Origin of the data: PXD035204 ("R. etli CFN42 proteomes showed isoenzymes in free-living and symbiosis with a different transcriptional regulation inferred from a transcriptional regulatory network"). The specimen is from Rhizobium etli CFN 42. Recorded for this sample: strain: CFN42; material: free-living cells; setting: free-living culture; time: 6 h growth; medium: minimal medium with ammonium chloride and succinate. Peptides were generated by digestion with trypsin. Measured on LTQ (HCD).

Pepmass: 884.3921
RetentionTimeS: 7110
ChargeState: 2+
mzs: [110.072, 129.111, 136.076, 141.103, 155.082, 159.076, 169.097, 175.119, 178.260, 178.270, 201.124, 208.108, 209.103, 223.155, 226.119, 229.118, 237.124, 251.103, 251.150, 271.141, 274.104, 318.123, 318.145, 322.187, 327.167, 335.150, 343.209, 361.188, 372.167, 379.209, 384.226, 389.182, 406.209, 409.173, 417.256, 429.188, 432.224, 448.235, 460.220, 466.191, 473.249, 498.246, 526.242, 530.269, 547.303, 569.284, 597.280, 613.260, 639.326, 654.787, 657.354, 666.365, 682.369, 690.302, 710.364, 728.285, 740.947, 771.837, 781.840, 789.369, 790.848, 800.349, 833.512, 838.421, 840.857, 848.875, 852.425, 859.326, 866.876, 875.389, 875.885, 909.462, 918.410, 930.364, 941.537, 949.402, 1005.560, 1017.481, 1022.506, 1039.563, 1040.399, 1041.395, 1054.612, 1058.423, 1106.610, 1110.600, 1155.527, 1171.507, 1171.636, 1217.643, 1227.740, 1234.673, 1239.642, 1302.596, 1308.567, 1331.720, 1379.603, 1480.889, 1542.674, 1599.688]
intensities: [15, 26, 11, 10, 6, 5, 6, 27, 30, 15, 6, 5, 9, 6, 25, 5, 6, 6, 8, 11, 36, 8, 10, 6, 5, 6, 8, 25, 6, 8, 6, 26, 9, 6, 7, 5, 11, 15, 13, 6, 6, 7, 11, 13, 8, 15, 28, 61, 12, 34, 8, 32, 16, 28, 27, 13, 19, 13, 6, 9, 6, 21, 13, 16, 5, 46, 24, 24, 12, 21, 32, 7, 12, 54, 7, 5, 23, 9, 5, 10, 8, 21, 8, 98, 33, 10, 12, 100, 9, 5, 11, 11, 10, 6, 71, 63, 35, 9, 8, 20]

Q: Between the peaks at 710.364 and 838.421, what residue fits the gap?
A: The separation is 128.057, consistent with glutamine (Q) at residue mass 128.059.

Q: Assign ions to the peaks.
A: 110.072 Imm-H | 136.076 Imm-Y | 141.103 a2+ | 155.082 int PG | 169.097 b2+ | 175.119 y1+ | 208.108 b3-H2O+ | 209.103 int AH | 223.155 int HL-CO | 226.119 b3+ | 251.150 int HL | 318.123 y2-NH3+ | 318.145 int PGY | 322.187 int AHL | 335.150 y2+ | 361.188 a4+ | 372.167 int YAH | 379.209 int HLQ | 389.182 b4+ | 429.188 int GYAH | 432.224 a5+ | 460.220 b5+ | 466.191 y3+ | 526.242 int PGYAH | 569.284 a6+ | 597.280 b6+ | 613.260 y4+ | 639.326 int PGYAHL | 654.787 y10++ | 682.369 a7+ | 690.302 y11++ | 710.364 b7+ | 728.285 y5+ | 771.837 y12++ | 800.349 y13++ | 838.421 b8+ | 848.875 y14++ | 859.326 y6+ | 875.389 p-H2O++ | 875.885 p-NH3++ | 909.462 b9+ | 930.364 y7+ | 1041.395 y8-NH3+ | 1058.423 y8+ | 1155.527 b11+ | 1171.507 y9+ | 1302.596 b12+ | 1308.567 y10+ | 1379.603 y11+ | 1542.674 y12+ | 1599.688 y13+

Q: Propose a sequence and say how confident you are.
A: APGYAHLQAMDFMC[Carbamidomethyl]R
Estimated probability: 99%